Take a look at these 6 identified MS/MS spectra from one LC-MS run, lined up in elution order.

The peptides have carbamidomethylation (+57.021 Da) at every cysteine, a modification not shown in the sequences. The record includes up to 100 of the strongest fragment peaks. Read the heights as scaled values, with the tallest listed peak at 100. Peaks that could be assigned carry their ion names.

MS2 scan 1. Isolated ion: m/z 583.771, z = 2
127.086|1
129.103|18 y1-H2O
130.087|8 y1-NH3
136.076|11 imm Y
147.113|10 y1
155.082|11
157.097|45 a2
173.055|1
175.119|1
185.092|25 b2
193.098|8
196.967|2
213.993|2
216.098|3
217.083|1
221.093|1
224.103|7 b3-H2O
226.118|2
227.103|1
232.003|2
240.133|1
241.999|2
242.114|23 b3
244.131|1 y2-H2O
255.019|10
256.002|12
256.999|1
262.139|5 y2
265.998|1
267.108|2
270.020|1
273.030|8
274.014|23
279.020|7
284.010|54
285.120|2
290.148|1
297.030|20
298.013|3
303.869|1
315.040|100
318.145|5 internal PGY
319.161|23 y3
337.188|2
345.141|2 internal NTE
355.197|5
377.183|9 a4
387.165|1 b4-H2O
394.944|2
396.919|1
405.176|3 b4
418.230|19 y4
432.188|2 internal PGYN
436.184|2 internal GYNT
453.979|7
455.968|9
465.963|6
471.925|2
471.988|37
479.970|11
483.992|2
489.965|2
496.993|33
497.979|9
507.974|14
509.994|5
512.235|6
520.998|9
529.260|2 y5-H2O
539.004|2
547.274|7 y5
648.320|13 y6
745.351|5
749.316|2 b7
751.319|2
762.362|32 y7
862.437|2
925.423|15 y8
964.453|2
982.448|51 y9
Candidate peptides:
- SPGYNTEVGDK: almost certain
From protein: NADH dehydrogenase [ubiquinone] 1 alpha subcomplex subunit 10, mitochondrial (NDUFA10, O95299); Stretches of unproven order: S1-P2

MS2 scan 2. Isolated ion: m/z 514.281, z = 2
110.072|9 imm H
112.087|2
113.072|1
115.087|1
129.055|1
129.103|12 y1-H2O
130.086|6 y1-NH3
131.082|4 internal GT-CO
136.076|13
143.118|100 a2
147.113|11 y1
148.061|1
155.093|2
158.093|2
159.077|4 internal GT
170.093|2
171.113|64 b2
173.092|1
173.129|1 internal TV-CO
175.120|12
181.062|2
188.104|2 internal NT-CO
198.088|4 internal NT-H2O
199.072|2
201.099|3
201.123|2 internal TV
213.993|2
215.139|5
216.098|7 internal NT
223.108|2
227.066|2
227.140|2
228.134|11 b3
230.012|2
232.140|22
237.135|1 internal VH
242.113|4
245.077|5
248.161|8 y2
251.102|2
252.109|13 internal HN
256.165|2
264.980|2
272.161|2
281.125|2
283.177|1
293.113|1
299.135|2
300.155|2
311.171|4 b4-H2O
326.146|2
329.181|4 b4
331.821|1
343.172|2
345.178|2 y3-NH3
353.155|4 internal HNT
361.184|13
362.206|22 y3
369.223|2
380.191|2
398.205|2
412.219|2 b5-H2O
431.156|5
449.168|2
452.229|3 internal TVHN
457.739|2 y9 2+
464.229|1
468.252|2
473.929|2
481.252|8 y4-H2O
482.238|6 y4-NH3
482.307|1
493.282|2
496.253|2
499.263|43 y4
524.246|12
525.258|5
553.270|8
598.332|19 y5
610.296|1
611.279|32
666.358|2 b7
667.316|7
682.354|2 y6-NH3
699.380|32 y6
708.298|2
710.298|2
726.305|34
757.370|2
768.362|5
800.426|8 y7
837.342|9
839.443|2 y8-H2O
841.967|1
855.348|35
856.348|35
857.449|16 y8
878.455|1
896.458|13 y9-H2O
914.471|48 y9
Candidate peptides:
- LGGTTVHNTK: almost certain
From protein: Vacuolar protein sorting-associated protein 45 (VPS45, Q9NRW7); Stretches of unproven order: none

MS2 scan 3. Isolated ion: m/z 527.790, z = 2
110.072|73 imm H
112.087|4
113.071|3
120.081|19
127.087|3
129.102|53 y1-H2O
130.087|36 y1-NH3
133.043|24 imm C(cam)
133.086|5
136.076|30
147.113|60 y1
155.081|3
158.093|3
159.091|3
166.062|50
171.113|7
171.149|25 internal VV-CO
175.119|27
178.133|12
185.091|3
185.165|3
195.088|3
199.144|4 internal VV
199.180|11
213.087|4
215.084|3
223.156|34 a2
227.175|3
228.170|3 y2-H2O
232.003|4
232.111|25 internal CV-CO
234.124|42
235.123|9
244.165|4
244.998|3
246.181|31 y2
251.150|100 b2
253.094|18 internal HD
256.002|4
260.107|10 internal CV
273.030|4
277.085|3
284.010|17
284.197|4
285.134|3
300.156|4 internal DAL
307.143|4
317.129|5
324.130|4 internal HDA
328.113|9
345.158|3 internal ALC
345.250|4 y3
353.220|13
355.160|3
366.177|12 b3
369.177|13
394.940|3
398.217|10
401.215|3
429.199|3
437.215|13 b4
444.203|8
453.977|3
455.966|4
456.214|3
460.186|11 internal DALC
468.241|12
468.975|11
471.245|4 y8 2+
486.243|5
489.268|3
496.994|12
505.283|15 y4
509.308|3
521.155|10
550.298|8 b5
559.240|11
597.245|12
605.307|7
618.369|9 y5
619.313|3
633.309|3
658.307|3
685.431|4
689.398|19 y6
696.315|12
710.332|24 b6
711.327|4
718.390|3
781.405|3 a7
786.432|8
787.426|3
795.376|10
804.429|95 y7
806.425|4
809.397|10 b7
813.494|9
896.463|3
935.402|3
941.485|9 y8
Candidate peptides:
- LHDALCVVK: almost certain
From protein: T-complex protein 1 subunit alpha (TCP1, P17987); Stretches of unproven order: none

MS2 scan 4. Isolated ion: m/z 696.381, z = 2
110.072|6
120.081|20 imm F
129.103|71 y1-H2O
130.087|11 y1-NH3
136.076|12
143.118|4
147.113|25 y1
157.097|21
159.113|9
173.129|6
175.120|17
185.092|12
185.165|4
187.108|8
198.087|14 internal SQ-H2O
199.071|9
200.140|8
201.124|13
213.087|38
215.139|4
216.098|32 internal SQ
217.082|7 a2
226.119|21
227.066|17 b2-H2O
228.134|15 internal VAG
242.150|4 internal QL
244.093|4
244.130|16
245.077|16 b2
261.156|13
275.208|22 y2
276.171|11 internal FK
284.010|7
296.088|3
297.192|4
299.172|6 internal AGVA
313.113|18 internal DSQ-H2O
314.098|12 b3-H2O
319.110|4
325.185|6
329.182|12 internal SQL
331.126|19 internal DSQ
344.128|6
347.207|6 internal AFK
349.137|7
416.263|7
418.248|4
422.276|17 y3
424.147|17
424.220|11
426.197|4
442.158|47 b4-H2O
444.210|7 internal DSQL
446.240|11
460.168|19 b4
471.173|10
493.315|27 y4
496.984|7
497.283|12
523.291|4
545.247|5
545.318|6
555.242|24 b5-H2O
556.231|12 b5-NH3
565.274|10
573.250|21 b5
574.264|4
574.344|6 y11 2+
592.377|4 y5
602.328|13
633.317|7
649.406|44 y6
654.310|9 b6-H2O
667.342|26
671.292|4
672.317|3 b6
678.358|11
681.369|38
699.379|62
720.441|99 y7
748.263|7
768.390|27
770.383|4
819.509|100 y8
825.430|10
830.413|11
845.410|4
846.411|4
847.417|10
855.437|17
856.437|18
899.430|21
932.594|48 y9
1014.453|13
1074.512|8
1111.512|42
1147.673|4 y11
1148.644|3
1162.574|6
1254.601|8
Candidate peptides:
- EDSQLVAGVAFKK: almost certain
From protein: T-complex protein 1 subunit eta (CCT7, Q99832); Stretches of unproven order: E1-D2, S3-Q4
Probable second peptide in the scan: GVSVSSSTTGLPDMTGSVYNK (3+), giving b2 157.097, b3 244.130, y2 261.156, y3 424.220, y4 523.291, y6 667.342, y7 768.390, y8 899.430, y9 1014.453, y10 1111.512

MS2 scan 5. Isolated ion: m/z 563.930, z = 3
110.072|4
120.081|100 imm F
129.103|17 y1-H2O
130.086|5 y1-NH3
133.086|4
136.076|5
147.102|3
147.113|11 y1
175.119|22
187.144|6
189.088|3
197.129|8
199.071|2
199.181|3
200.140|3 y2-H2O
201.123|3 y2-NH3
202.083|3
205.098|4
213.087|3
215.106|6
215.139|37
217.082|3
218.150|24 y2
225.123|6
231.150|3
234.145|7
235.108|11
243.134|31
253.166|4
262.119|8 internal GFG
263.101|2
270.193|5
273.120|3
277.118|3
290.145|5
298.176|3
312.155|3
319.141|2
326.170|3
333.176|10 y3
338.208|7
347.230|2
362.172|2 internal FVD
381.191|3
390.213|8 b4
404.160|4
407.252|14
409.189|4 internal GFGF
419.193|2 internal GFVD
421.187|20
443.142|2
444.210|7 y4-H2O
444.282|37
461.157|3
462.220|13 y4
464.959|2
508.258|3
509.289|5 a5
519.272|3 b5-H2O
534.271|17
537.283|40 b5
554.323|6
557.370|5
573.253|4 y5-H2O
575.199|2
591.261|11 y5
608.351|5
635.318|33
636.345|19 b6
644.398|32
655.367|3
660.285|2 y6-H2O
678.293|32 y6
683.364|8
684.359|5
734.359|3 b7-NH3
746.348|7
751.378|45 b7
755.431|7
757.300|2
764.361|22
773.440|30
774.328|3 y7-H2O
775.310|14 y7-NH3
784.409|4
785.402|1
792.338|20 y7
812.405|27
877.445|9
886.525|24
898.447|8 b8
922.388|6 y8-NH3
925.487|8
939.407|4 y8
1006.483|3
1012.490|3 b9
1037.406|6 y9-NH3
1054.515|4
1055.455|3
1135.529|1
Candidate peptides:
- KGFGFVDFNSEEDAK: almost certain
From protein: Nucleolin (NCL, P19338); Stretches of unproven order: K1-G4

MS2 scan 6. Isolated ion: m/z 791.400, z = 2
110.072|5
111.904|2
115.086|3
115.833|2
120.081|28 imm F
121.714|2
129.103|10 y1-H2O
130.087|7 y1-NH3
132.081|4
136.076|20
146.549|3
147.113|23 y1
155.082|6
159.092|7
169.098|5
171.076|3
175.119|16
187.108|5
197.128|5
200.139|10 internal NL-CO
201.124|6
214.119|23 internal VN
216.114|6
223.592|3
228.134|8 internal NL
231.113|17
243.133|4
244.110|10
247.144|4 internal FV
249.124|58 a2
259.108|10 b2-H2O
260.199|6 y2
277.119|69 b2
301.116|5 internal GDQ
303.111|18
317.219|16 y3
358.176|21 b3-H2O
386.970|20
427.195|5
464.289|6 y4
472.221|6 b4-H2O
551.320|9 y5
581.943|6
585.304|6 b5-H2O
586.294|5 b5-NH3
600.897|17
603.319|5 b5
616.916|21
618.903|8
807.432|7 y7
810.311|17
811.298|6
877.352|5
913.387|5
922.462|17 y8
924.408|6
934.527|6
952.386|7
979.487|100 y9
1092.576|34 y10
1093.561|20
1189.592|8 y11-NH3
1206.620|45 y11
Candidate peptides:
- Q(+0.98)FVNLGDQQSFGIK: almost certain
From protein: Ran-binding protein 6 (RANBP6, O60518); Stretches of unproven order: Q1-F2

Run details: The material is from Homo sapiens. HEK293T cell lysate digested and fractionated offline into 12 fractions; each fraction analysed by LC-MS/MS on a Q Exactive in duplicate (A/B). The sample: strain: HEK293T; material: cells; method: Q Exactive, data-dependent MS/MS. Tandem mass spectra were obtained by HCD.